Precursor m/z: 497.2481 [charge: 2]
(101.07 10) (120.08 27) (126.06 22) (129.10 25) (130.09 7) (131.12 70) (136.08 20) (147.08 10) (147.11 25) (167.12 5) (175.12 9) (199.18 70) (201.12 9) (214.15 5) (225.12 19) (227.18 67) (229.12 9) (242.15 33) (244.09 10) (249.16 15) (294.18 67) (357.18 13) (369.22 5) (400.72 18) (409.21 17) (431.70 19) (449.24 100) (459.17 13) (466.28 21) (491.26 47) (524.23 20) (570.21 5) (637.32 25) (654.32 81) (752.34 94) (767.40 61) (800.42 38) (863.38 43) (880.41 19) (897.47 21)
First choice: LQDLDDFK [0.99]
Molecular formula: C44H68N10O16
Error: +0.2 ppm
Intensity explained: 40%
From protein: Spectrin beta chain, erythrocytic (Sptb, P15508)
Organism: Mus musculus
Termini: one end was not made by the enzyme
Stretches of unproven order: none
Assignments:
| m/z | ion |
|---|---|
| 752.34 | y_6 |
| 294.18 | y_2 |
| 863.38 | y_7-NH3 |
| 242.15 | b_2 |
| 120.08 | immonium F |
| 129.10 | y_1-H2O |
| 147.11 | y_1 |
| 637.32 | y_5 |
| 524.23 | y_4 |
| 225.12 | b_2-NH3 |
| 431.70 | y_7-H2O²⁺ |
| 880.41 | y_7 |
| 409.21 | y_3 |
| 357.18 | b_3 |
| 459.17 | int(DLDD) |
| 101.07 | immonium Q |
| 130.09 | y_1-NH3 |
| 214.15 | a_2 |

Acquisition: The sample was sourced from Mus musculus. The protease here was trypsin. The data come from Q Exactive.